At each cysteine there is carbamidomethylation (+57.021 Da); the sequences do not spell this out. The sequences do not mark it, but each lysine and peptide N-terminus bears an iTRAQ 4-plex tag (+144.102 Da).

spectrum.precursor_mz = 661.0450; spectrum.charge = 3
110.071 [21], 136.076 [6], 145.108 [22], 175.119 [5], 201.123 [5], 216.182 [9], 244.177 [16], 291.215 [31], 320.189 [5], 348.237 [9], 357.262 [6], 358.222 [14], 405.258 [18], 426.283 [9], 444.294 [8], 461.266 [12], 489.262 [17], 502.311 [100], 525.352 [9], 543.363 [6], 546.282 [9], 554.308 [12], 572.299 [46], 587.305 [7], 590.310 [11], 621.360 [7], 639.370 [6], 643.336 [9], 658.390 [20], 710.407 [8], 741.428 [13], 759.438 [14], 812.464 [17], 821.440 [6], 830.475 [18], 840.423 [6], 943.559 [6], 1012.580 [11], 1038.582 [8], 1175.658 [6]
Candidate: VLSVDTALSIQAHPNK
Chance of being right: 0.99
Modified residues: only the fixed ones
Formula: C82[13C]6H149N23[15N]2O26
Monoisotopic mass: 1980.1248 Da
From protein: Mannose-6-phosphate isomerase (Mpi, Q924M7)
Observed mass: 1980.113 Da
Identified fragments: y_3 (502.31), y_1 (291.22), cleaved tag (145.11), imm H (110.07), b_5 (658.39), b_7 (830.48), y_2 (405.26), b_7-H2O (812.46), b_1 (244.18), b_6 (759.44), b_6-H2O (741.43), b_9-H2O (1012.58), b_3-H2O (426.28), b_4-H2O (525.35), a_1 (216.18), y_5 (710.41), y_8 (1038.58), b_3 (444.29), y_4-H2O (621.36), y_4 (639.37), b_8 (943.56), b_4 (543.36), b_2 (357.26), y_6-NH3 (821.44), int(LS) (201.12), y_4++ (320.19)

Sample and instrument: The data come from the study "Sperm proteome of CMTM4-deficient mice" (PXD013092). Sample organism: Mus musculus. Sample conditions: material: sperm; itraq mix: Cmtm4 knockout and wild type. Enzyme: trypsin. The experiment used Q Exactive as its mass spectrometer.